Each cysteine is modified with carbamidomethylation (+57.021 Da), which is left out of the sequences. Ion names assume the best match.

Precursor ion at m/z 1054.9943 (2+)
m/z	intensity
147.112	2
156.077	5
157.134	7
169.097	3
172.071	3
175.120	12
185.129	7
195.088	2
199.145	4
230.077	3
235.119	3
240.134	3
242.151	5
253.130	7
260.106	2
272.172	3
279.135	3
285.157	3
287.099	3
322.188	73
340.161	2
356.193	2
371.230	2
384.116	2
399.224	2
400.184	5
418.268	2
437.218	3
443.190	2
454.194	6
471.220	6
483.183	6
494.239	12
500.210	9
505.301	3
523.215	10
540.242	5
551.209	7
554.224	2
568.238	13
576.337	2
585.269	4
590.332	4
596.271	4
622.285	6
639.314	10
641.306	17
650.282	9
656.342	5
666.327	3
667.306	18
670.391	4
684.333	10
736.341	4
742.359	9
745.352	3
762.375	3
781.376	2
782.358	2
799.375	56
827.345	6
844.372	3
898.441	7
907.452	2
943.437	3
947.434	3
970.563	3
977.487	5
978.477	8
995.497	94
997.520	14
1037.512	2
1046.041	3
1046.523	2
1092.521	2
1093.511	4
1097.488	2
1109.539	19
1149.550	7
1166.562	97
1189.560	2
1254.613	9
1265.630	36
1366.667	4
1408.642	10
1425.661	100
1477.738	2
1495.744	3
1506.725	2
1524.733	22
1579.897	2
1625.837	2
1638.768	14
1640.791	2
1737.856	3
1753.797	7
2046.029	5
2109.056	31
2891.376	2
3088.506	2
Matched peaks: y1 +R (175.12); y2 +F (322.19); y3 +D (437.22); y4 +G (494.24); y5 +F (641.31); y6 +T (742.36); y7 +G (799.38); y8 +V (898.44); y9 +P (995.50); y10 +N (1109.54); y11 +G (1166.56); y12 +V (1265.63); y13 +C (1425.66); y14 +V (1524.73); y15 +N (1638.77); y16 +D (1753.80); b2 +AL (185.13); b3 +G (242.15); b4 +N (356.19); b5 +D (471.22); b6 +N (585.27); b7 +V (684.33); b8 +C (844.37); b9 +V (943.44); y9-H2O (977.49); y9-NH3 (978.48); y10-NH3 (1092.52); y13-NH3 (1408.64); y14-H2O (1506.73); b5-NH3 (454.19); b6-NH3 (568.24); b7-H2O (666.33); b7-NH3 (667.31); b8-NH3 (827.35); a2 (157.13); a7 (656.34); int GN (172.07); int ND (230.08); int VC (260.11); int LGN (285.16); int GND (287.10); int LGND (400.18); int NDNV (443.19)
Leading candidate: ALGNDNVCVGNPVGTFGDFR
Conf.: near certain
Modifications: only the fixed ones | Calculated mass: 2107.9745 Da | Precursor error: -0.2 ppm | Backbone bonds with an ion: 18 of 19 | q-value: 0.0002 | Residues the ladder does not order: A1-L2

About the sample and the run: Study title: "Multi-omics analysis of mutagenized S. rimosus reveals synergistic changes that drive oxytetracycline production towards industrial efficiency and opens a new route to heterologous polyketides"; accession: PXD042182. Taxonomy: Streptomyces rimosus subsp. rimosus. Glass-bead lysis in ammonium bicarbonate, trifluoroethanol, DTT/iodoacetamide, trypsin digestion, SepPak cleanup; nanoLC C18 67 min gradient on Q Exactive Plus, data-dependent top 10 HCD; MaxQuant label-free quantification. Sample conditions: material: cells. The proteins were cleaved with trypsin. Fragment m/z values are singly charged equivalents where a charge could be assigned, and as recorded otherwise.